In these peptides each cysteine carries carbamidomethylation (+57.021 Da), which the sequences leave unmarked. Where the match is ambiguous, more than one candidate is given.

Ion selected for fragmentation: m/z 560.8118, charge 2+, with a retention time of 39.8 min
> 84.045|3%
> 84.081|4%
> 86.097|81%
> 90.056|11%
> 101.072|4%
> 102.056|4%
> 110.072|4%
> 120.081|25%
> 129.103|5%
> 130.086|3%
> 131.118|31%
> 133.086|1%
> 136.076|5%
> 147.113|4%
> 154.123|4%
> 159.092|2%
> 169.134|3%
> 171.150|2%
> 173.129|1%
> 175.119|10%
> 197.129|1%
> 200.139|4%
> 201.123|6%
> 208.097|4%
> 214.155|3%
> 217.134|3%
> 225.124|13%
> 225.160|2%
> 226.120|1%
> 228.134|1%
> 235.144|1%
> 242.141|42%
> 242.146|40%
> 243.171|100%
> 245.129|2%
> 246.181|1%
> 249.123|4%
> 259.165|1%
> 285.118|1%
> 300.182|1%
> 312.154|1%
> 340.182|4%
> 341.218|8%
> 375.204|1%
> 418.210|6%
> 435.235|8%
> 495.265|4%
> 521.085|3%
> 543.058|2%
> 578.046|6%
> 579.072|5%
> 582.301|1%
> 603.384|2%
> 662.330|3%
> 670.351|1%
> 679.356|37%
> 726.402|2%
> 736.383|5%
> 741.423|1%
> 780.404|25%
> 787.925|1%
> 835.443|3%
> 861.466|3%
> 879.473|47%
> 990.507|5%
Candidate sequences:
  LQVTPFPYR (confidence 99%)
Elemental formula: C54H81N13O13
Explained intensity: 50%
Cleavages seen: 6 of 8
Source protein: Outer membrane protein beta-barrel domain-containing protein (MXAN_7032, Q1CWS8)
Residues: 229-237
Taxon: Myxococcus xanthus
Precursor neutral mass: 1119.609 Da
Ion assignments:
Q-NH3 immonium 84.05
L/I immonium 86.10
Q immonium 101.07
F immonium 120.08
Y immonium 136.08
internal VT-CO 173.13
y1 175.12
internal QV-CO 200.14
internal VT 201.12
a2 214.16
internal PF-CO 217.13
b2-NH3 225.12
internal QV 228.13
internal PF 245.13
y5²⁺ 340.18
b3 341.22
y3-NH3 418.21
y3 435.24
y8-H2O²⁺ 495.27
y4 582.30
y5-NH3 662.33
y5 679.36
y6 780.40
y7-H2O 861.47
y7 879.47
y8-NH3 990.51

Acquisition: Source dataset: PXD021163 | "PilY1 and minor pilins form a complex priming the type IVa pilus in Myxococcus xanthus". Origin (species): Myxococcus xanthus DK 1622. Sample details: strain: DK1622 derivative. The digest was prepared with trypsin. Measured on Q Exactive.